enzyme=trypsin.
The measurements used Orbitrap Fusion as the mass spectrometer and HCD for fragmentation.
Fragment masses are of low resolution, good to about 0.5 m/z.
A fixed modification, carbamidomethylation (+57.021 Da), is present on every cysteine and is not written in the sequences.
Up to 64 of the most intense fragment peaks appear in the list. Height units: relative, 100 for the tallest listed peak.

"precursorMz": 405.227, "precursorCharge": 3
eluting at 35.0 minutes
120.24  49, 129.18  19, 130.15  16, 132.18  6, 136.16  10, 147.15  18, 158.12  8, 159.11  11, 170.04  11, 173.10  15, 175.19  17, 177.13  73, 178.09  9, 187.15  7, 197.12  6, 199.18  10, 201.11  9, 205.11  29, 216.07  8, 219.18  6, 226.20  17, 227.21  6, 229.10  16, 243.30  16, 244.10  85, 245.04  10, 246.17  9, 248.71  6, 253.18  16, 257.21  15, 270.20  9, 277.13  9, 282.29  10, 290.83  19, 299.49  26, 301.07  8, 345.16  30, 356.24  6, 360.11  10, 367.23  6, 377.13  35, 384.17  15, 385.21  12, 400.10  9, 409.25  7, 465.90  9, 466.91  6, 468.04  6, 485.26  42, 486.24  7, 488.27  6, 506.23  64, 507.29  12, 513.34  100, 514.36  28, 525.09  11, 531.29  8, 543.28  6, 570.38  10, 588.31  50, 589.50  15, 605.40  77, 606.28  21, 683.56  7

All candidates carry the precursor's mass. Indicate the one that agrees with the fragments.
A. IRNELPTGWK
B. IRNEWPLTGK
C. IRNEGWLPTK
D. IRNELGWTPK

Answer D: IRNELGWTPK.

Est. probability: 99%
Annotation: 147.15 y1, 159.11 imm(W), 173.10 y3++, 244.10 y2, 253.18 b2-NH3, 270.20 b2, 345.16 y3, 356.24 a3, 367.23 b3-NH3, 384.17 b3, 485.26 a4 or b8++, 513.34 b4, 514.36 b4 isotope, 531.29 y4, 588.31 y5, 589.50 y5 isotope